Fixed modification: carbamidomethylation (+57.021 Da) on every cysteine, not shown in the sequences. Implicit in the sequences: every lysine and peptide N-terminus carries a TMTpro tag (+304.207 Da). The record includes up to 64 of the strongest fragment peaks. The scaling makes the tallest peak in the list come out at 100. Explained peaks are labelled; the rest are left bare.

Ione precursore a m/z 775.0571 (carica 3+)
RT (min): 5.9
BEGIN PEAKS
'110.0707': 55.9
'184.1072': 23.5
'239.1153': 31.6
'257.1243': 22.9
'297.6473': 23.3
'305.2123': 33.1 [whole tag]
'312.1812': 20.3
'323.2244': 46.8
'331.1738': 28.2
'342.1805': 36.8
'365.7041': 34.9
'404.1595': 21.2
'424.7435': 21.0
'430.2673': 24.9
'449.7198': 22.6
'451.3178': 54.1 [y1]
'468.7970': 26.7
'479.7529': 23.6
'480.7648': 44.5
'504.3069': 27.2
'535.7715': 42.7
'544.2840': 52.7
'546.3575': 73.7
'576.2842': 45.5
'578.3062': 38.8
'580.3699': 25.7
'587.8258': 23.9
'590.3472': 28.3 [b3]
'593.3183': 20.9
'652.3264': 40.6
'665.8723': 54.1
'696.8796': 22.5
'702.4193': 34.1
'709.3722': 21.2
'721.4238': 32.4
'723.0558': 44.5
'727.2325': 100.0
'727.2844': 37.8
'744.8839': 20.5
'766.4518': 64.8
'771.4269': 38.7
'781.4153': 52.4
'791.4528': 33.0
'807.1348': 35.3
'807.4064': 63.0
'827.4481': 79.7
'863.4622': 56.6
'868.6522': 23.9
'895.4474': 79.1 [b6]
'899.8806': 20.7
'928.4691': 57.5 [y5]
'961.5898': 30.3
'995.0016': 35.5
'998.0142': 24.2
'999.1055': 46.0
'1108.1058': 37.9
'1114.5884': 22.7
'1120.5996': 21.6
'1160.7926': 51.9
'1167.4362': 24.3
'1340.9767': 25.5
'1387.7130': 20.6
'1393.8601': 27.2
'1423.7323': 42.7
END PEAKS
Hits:
- DVASAM(ox)QQMLTESCK (0.90)
Modified residues: oxidation on M6
Formula: C83[13C]14H165N21[15N]4O33S3
Theoretical neutral mass: 2322.1515 Da
Mass error: -0.9 ppm
Matched intensity: 11%
Organism: Homo sapiens
Precursor neutral mass: 2322.149 Da

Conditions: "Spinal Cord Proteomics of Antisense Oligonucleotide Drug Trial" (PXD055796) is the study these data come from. organism=Homo sapiens. Conditions of this sample: run type: fraction series; material: spinal cord tissue; extract: high-pH reversed-phase peptide fraction; fraction: 05. The protease used was trypsin. The mass spectrometer used was Orbitrap Astral, with HCD as the fragmentation method.